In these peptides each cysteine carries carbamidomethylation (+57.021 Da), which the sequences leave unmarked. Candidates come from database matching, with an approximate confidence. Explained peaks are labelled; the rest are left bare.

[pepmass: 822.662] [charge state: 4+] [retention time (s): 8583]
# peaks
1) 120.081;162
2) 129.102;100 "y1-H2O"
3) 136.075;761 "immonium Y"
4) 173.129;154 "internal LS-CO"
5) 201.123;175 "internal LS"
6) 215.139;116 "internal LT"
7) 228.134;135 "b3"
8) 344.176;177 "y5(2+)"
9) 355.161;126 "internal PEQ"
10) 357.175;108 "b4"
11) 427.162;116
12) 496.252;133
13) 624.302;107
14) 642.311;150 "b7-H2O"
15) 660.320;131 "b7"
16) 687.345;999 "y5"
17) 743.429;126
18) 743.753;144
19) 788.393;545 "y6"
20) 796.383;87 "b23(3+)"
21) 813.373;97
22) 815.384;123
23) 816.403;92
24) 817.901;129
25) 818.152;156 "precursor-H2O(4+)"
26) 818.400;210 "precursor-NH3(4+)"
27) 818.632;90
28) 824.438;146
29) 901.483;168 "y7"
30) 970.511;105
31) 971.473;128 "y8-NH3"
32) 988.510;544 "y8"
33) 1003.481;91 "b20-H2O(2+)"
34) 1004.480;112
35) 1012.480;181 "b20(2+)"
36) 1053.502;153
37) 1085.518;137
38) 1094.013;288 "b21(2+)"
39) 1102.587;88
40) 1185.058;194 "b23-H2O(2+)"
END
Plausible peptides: {"AGVETTTPSKQSNN[Deamidated]KYAASSYLSLTPEQWK": 0.35, "AGVETTTPSKQSN[Deamidated]NKYAASSYLSLTPEQWK": 0.35, "AGVETTTPSKQ[Deamidated]SNNKYAASSYLSLTPEQWK": 0.20}
The fragments leave the site open.
Neutral mass: 3286.619 Da

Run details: organism=Homo sapiens. Sample details: material: breast tumour tissue (FFPE) spiked with super-SILAC mix. The sample was digested using trypsin. The method of fragmentation was HCD.